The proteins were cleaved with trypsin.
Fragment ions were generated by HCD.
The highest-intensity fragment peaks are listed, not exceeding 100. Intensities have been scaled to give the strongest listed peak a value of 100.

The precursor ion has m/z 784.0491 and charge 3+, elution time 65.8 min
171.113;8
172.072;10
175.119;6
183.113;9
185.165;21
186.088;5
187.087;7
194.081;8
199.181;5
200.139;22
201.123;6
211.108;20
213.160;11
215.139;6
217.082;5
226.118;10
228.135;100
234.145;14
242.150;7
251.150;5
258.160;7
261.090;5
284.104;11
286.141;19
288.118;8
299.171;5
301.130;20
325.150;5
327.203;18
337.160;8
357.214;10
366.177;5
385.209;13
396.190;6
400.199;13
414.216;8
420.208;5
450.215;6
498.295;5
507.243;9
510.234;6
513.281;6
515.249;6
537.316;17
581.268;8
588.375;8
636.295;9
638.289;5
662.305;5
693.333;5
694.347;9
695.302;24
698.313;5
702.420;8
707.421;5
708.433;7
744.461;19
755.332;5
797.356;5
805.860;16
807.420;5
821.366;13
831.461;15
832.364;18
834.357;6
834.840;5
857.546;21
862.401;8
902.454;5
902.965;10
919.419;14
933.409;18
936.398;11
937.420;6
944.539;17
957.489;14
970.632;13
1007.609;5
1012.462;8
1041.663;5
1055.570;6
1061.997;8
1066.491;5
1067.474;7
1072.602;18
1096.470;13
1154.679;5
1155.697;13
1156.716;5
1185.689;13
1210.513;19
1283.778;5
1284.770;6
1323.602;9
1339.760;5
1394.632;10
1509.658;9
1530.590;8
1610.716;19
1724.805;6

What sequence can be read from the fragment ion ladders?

The precursor at m/z 784.0491 with charge 3+ has a neutral mass of 2349.125 Da.

y-ion ladder, read starting at the C-terminus, from H2O plus a proton (19.018):
y2 234.145: +215.127 = a gap that could be K + S
y 420.208: +186.063 = a gap that could be W, or A + D, or E + G
y 507.243: +87.035 = S
y 638.289: +131.046 = M
y 695.302: +57.013 = G
y 832.364: +137.062 = H
y 933.409: +101.045 = T
y 1096.470: +163.061 = Y
y 1210.513: +114.043 = N
y 1323.602: +113.089 = L/I
y 1394.632: +71.030 = A
y 1509.658: +115.026 = D
y 1610.716: +101.058 = T
Whole peptide (MH+) minus the last y ion: 739.42 = an open gap

Beginning at a proton (1.007), read the b ions from the N-terminus:
b2 228.135: +227.128 = a gap that could be A + R, or L/I + N, or Q + V
b3 327.203: +99.068 = V
b4 513.281: +186.078 = W

The complement of y 1610.716 lies 227.14 from b 513.281: a gap that could be A + R, or L/I + N, or Q + V

Together the steps give {227.128}VW{227.14}TDALNYTHGMS{186.063}{215.127}, with each open stretch written as its mass. Each L may be isoleucine.

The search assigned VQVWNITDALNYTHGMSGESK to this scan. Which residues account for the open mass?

- VQ: calculated 227.127, observed 227.128
- NI: calculated 227.127, observed 227.14
- GE: calculated 186.064, observed 186.063
- SK: calculated 215.127, observed 215.127
Calculated mass 2349.106 Da; observed 2349.125 Da.

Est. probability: 0.90
Peak annotations:
228.14	b2
695.30	y7
200.14	a2
211.11	b2-NH3
1210.51	y11
1610.72	y15
933.41	y9
327.20	b3
832.36	y8
805.86	y15 2+
919.42	y17 2+
234.15	y2
1096.47	y10
400.20	VWN internal
1394.63	y13
1323.60	y12
507.24	y5
1509.66	y14
1012.46	y18 2+
862.40	y16 2+
414.22	QVW internal
1062.00	y19 2+
288.12	TDA internal
513.28	b4
638.29	y6
755.33	y14 2+
662.31	y12 2+
797.36	y15-NH3 2+
420.21	y4
299.17	ALN internal